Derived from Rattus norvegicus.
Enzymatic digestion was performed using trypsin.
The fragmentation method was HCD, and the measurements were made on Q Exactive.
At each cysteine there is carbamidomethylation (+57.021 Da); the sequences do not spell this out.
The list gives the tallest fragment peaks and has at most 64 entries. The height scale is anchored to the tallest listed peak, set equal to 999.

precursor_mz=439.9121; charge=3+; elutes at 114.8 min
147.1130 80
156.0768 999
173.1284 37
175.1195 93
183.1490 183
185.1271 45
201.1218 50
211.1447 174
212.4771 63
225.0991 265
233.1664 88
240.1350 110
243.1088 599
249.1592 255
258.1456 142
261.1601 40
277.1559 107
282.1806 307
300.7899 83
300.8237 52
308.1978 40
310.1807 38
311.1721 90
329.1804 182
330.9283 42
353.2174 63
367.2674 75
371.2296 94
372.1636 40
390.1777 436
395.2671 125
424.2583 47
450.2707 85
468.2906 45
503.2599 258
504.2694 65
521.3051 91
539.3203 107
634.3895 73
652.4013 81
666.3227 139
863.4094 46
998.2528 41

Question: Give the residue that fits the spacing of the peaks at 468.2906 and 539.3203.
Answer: Spacing 71.0297 -> alanine (A), residue mass 71.0371.

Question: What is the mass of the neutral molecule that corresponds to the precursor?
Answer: M = (m/z − 1.00728) × 3 = 1316.714 Da.

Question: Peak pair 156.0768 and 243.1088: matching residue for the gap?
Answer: The residue mass of serine (S) is 87.0320, which matches the gap of 87.0320.

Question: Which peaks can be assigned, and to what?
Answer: y1 156.0768, y2 243.1088, y3 390.1777, y4 503.2599, y5 666.3227, b2 258.1456, b4 468.2906, b5 539.3203, b6 652.4013, y2-H2O 225.0991, y3-H2O 372.1636, b2-H2O 240.1350, b4-H2O 450.2707, b5-H2O 521.3051, b5-H2O++ 261.1601, b6-H2O 634.3895, int PL-CO 183.1490, int LA 185.1271, int PL 211.1447, int LY-CO 249.1592, int LY 277.1559, int PLA 282.1806, int PLAL 395.2671

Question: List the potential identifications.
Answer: {"EKPLALYIFSH": "98%"}

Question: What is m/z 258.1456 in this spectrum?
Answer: That's b2 at m/z 258.1456, in other words the first 2 residues (EK), charge 1+.

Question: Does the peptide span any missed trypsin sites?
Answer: None present.

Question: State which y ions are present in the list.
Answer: y1, y2, y3, y4 and y5.